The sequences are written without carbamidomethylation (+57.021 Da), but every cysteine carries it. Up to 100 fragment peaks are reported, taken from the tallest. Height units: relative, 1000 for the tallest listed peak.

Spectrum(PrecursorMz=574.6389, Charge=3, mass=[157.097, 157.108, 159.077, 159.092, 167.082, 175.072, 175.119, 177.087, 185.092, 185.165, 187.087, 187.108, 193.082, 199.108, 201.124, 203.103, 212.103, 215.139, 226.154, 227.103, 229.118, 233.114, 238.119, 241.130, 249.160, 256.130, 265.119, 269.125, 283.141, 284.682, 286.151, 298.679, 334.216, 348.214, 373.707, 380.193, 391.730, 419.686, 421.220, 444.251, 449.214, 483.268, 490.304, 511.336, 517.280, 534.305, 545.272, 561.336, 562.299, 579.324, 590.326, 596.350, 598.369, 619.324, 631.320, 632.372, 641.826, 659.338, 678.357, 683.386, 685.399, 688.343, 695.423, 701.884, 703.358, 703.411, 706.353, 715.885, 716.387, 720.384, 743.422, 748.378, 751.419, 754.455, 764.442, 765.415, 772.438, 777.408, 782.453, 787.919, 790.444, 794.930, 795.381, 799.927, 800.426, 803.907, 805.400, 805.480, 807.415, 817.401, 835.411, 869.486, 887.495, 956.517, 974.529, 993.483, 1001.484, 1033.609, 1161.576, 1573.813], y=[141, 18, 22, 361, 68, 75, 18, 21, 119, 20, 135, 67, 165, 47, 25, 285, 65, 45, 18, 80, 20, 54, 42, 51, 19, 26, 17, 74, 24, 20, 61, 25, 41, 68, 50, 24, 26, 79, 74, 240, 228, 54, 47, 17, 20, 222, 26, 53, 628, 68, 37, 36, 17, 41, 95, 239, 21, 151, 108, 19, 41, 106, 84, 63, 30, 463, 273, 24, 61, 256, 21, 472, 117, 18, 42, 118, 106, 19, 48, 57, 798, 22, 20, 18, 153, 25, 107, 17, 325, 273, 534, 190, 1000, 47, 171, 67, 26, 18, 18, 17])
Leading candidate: REYLWSPSAARLVSS - 99%
Molecular formula: C77H120N22O23; Theoretical neutral mass: 1720.8897 Da; Precursor mass error: +3.0 ppm; Backbone bonds with an ion: 12 of 14; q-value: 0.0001; Species: Mus musculus; Neutral mass: 1720.895 Da; Order not shown by the fragments: R1-E2
Ion assignments:
  887.495 y9
  790.444 y8
  562.299 b4
  835.411 b6
  748.378 b5
  703.411 y7
  159.092 imm W
  807.415 a6
  817.401 b6-H2O
  720.384 a5
  444.251 y9++
  632.372 y6
  449.214 b3
  534.305 a4
  869.486 y9-H2O
  974.529 y10
  193.082 y2
  800.426 b14-NH3++
  659.338 b11++
  157.097 internal SP-CO
  185.092 internal SP
  765.415 b13++
  772.438 y8-H2O
  175.072 y2-H2O
  269.125 b2-NH3
  421.220 a3
  167.082 internal SP-H2O
  187.108 internal VS
  286.151 b2
  483.268 internal PSAAR
  561.336 y5
  956.517 y10-H2O
  238.119 internal PSA-H2O
  685.399 y7-H2O
  596.350 internal PSAARL
  545.272 b4-NH3
  256.130 internal PSA
  1001.484 b8-H2O
  715.885 b12++
  159.077 internal SA
  1161.576 b10
  799.927 b14-H2O++

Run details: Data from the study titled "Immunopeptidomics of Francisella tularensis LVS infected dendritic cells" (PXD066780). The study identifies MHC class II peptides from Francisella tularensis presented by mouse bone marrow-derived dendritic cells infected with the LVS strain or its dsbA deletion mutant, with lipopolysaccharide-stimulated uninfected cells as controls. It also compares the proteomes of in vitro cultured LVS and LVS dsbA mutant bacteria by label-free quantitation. Protease digestion: not performed. The instrument in this experiment was Q Exactive.